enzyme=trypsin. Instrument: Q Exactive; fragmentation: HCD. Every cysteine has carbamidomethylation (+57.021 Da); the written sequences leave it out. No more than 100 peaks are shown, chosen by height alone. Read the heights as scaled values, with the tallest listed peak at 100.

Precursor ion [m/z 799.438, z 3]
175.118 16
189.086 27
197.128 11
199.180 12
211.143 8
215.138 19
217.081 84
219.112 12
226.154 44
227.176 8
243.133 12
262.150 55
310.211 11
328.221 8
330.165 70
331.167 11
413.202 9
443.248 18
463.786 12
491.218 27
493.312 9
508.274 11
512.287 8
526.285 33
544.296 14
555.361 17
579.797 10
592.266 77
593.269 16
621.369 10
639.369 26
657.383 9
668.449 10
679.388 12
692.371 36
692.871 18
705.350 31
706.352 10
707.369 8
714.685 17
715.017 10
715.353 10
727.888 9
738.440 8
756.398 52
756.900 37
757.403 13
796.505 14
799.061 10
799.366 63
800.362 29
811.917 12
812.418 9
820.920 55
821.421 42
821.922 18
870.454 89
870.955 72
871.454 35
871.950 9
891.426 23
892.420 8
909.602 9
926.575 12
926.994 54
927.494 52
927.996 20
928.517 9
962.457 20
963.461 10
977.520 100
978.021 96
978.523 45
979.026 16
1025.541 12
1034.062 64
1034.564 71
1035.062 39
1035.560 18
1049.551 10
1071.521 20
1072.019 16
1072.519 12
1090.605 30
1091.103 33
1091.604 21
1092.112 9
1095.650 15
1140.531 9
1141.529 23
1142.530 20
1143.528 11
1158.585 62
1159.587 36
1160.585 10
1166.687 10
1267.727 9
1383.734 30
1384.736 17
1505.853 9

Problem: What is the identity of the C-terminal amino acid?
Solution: Arginine (R)

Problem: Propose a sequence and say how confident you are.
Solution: SEILTLVEGAPKPVAWITGGDSR - good, 90%

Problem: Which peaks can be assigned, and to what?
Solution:
m/z 175.118: y(1)
m/z 189.086: a(2)
m/z 197.128: internal PV
m/z 199.180: internal IL-CO
m/z 215.138: internal LT
m/z 217.081: b(2)
m/z 226.154: internal PK
m/z 227.176: internal IL
m/z 243.133: internal EI
m/z 262.150: y(2)
m/z 310.211: internal ILT-H2O
m/z 328.221: internal ILT
m/z 330.165: b(3)
m/z 331.167: b(3) isotope
m/z 443.248: b(4)
m/z 491.218: y(5)
m/z 493.312: internal PKPVA
m/z 526.285: b(5)-H2O
m/z 544.296: b(5)
m/z 579.797: y(11)(2+)
m/z 592.266: y(6)
m/z 593.269: y(6) isotope
m/z 639.369: b(6)-H2O
m/z 657.383: b(6)
m/z 679.388: internal PKPVAW
m/z 692.371: y(13)(2+)
m/z 692.871: y(13)(2+) isotope
m/z 705.350: y(7)
m/z 706.352: y(7) isotope
m/z 727.888: y(14)(2+)
m/z 738.440: b(7)-H2O
m/z 756.398: y(15)(2+)
m/z 756.900: y(15)(2+) isotope
m/z 757.403: y(15)(2+) 2nd isotope
m/z 811.917: y(16)-H2O(2+)
m/z 812.418: y(16)-H2O(2+) isotope
m/z 820.920: y(16)(2+)
m/z 821.421: y(16)(2+) isotope
m/z 821.922: y(16)(2+) 2nd isotope
m/z 870.454: y(17)(2+)
m/z 870.955: y(17)(2+) isotope
m/z 871.454: y(17)(2+) 2nd isotope
m/z 871.950: y(17)(2+) 3rd isotope
m/z 891.426: y(8)
m/z 926.994: y(18)(2+)
m/z 927.494: y(18)(2+) isotope
m/z 927.996: y(18)(2+) 2nd isotope
m/z 962.457: y(9)
m/z 963.461: y(9) isotope
m/z 977.520: y(19)(2+)
m/z 978.021: y(19)(2+) isotope
m/z 978.523: y(19)(2+) 2nd isotope
m/z 979.026: y(19)(2+) 3rd isotope
m/z 1025.541: y(20)-NH3(2+)
m/z 1034.062: y(20)(2+)
m/z 1034.564: y(20)(2+) isotope
m/z 1035.062: y(20)(2+) 2nd isotope
m/z 1035.560: y(20)(2+) 3rd isotope
m/z 1090.605: y(21)(2+)
m/z 1091.103: y(21)(2+) isotope
m/z 1091.604: y(21)(2+) 2nd isotope
m/z 1092.112: y(21)(2+) 3rd isotope
m/z 1158.585: y(11)
m/z 1159.587: y(11) isotope
m/z 1160.585: y(11) 2nd isotope
m/z 1383.734: y(13)
m/z 1384.736: y(13) isotope
m/z 1505.853: b(15)

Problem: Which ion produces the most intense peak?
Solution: The peak at m/z 977.520 is y(19)(2+): the last 19 residues (TLVEGAPKPVAWITGGDSR), charge 2+.